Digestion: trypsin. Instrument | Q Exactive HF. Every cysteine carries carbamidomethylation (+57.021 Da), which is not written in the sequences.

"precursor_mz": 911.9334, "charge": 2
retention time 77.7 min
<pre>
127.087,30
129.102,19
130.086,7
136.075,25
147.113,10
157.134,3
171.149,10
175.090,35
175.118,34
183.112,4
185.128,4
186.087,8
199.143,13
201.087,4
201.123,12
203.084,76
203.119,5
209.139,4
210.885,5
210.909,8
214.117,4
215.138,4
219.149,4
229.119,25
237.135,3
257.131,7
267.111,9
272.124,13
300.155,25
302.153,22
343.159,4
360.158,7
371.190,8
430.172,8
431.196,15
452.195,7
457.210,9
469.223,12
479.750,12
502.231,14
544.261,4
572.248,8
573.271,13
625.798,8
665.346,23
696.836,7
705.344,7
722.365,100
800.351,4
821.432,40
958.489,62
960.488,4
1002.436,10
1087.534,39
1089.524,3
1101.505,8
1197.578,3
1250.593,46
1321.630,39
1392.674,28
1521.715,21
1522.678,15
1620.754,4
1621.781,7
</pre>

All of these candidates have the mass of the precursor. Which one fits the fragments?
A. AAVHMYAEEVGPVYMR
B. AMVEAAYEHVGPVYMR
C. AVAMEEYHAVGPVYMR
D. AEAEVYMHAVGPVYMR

AMVEAAYEHVGPVYMR, option B. The counts of b and y ions that match are 7 for A, 23 for B, 9 for C and 9 for D.

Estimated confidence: 0.99
Fragment ions:
y6 722.37
b2 203.08
y8 958.49
y10 1250.59
y7 821.43
y11 1321.63
y9 1087.53
a2 175.09
y1 175.12
y12 1392.67
Y immonium 136.08
int. VEA 300.16
int. VE 229.12
y5 665.35
b3 302.15
y13 1521.72
b4 431.20
b5 502.23
b6 573.27
int. EAA 272.12
y3 469.22
int. VE-CO 201.12
y8++ 479.75
b9 1002.44
int. VEAA 371.19
int. YEH 430.17
y10++ 625.80
b10 1101.51
y6-NH3 705.34
int. MVE 360.16
y3-NH3 452.20
y12++ 696.84
int. HV-CO 209.14
y9++ 544.26
y14 1620.75
int. EA 201.09
int. HV 237.14